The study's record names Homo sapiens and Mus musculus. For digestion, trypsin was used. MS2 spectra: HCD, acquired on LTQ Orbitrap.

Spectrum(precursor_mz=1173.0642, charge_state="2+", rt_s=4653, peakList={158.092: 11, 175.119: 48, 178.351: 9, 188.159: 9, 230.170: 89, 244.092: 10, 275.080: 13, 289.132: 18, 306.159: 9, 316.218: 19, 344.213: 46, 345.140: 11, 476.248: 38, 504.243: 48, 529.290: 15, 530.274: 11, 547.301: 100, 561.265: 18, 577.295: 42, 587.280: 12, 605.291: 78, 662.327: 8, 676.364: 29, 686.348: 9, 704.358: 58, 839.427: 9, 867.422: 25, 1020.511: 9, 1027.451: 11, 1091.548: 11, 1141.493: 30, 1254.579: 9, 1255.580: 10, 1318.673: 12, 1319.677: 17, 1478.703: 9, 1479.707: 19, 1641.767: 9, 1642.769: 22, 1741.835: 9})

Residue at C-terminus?
Arginine, i.e. R.

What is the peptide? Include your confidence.
  (+229.16)-NC(+57.02)TVYC(+57.02)GGIASGLTDQLMR (very strong)

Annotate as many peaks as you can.
158.092 y1-NH3 | 175.119 y1 | 230.170 intact tag | 244.092 DQ internal | 275.080 C(+57.02)GG internal | 289.132 y2-NH3 | 306.159 y2 | 316.218 a1 | 344.213 b1 | 345.140 TDQ internal | 476.248 a2 | 504.243 b2 | 529.290 y4-H2O | 530.274 y4-NH3 | 547.301 y4 | 577.295 a3 | 587.280 b3-H2O | 605.291 b3 | 662.327 y5 | 676.364 a4 | 686.348 b4-H2O | 704.358 b4 | 839.427 a5 | 867.422 b5 | 1020.511 y9 | 1027.451 b6 | 1091.548 y10 | 1141.493 b8 | 1254.579 b9 | 1255.580 b9 iso1 | 1318.673 y13 | 1319.677 y13 iso1 | 1478.703 y14 | 1641.767 y15

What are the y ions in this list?
y1, y2, y4, y5, y9, y10, y13, y14 and y15.

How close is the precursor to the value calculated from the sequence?
The theoretical value, m/z 1173.0661, yields a relative error of -1.6 ppm.

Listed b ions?
b1, b2, b3, b4, b5, b6, b8 and b9.

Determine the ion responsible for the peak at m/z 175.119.
At m/z 175.119: y1, corresponding to the last residue (R), charge 1+.